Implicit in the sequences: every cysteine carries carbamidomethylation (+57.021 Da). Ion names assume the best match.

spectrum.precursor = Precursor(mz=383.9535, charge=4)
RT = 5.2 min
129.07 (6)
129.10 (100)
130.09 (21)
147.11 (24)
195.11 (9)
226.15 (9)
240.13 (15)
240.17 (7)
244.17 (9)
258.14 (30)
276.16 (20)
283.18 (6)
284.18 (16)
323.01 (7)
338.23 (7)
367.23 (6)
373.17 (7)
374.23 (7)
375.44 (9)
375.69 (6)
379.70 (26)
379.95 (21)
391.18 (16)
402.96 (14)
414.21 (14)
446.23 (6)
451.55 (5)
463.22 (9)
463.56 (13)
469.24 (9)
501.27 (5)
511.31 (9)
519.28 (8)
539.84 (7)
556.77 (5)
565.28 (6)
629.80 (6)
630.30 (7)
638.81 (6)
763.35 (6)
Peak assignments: {"147.11": "y(1)", "276.16": "y(2)", "391.18": "y(3)", "519.28": "y(4)", "763.35": "y(6)", "446.23": "y(7) 2+", "638.81": "y(10) 2+", "129.10": "b(2) 2+", "130.09": "y(1)-NH3", "258.14": "y(2)-H2O", "373.17": "y(3)-H2O", "501.27": "y(4)-H2O", "629.80": "y(10)-H2O 2+", "240.17": "b(2)-NH3", "379.70": "prec-NH3 4+", "379.95": "prec-NH3 4+ isotope", "630.30": "y(10)-H2O 2+ isotope"}
Peptide: KKQQEKEDKDEK
Assignment confidence: firm, 99%
Next best: n/a
PTMs: none | Calculated mass: 1531.7842 Da | Error: +0.5 ppm | Matched intensity: 61% | Observed mass: 1531.785 Da | Order not shown by the fragments: Q3-E5, E7-D8

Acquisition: The biological source of the sample is Homo sapiens. Recorded for this sample: clinical group: histologically normal; time: adult; material: CD8+ T cells; extract: SDS-PAGE gel protein fractionation; method: gel fractionation, LTQ Orbitrap Elite; fraction: 18. Protein digestion was performed with trypsin. The experiment used HCD for fragmentation.